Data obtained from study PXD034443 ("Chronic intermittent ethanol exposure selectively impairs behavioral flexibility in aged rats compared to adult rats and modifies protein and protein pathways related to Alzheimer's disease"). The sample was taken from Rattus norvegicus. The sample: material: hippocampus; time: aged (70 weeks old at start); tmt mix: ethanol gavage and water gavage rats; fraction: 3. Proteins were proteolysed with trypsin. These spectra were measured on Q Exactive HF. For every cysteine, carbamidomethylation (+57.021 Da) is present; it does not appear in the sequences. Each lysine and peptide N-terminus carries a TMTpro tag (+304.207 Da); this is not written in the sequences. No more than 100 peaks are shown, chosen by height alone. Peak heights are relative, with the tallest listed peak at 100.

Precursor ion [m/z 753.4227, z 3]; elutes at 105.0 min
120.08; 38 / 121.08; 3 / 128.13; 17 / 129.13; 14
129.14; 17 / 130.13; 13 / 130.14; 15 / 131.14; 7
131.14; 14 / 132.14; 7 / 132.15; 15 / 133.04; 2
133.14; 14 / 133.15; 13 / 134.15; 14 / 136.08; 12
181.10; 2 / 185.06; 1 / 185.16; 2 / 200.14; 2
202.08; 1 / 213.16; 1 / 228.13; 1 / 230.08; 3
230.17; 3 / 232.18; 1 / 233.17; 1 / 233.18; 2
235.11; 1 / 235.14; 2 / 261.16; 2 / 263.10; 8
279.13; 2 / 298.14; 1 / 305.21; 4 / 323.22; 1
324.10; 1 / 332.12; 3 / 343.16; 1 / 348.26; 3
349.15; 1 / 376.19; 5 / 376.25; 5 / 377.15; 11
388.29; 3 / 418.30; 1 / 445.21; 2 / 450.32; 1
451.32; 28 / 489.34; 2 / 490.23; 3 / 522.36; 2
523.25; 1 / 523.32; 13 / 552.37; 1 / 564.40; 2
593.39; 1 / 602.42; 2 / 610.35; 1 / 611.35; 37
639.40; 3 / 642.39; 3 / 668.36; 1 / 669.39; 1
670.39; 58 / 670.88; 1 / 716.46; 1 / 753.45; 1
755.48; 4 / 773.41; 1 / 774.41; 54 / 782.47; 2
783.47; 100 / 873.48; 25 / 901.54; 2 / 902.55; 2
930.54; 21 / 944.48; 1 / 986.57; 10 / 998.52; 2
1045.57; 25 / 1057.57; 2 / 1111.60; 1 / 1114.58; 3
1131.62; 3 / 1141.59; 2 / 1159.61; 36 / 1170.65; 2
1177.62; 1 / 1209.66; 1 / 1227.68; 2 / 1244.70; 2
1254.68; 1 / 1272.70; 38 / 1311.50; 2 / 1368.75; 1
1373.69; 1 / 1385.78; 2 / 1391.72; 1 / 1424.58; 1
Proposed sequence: AFFLFDNLLVYCK
Probability correct: 0.99
Formula: C97[13C]14H166N18[15N]4O25S
Monoisotopic mass: 2257.2466 Da
Mass error: -0.2 ppm
Share of listed intensity explained: 91%
Precursor neutral mass: 2257.246 Da
Order not fixed by the main ion series: none
Fragment matches: 120.08 immonium F; 121.08 immonium F isotope; 128.13 reporter ion; 129.13 reporter ion; 129.14 reporter ion; 130.13 reporter ion; 130.14 reporter ion; 131.14 reporter ion; 131.14 reporter ion; 132.14 reporter ion; 132.15 reporter ion; 133.04 immonium C(cam); 133.14 reporter ion; 133.15 reporter ion; 134.15 reporter ion; 136.08 immonium Y; 185.16 int. LV-CO; 200.14 int. NL-CO; 202.08 int. DN-CO; 213.16 int. LV; 228.13 int. NL; 230.08 int. DN; 233.17 int. FL-CO; 235.11 int. FD-CO; 261.16 int. FL; 263.10 int. FD; 305.21 whole tag; 324.10 int. YC; 343.16 int. DNL; 348.26 a1+; 376.19 int. LFD; 376.25 b1+; 377.15 int. FDN; 451.32 y1+; 490.23 int. LFDN; 523.25 int. FLFD; 523.32 b2+; 611.35 y2+; 642.39 a3+; 670.39 b3+; 755.48 a4+; 774.41 y3+; 783.47 b4+; 873.48 y4+; 902.55 a5+; 930.54 b5+; 986.57 y5+; 1045.57 b6+; 1131.62 a7+; 1141.59 b7-H2O+; 1159.61 b7+; 1244.70 a8+; 1254.68 b8-H2O+; 1272.70 b8+; 1368.75 b9-NH3+; 1385.78 b9+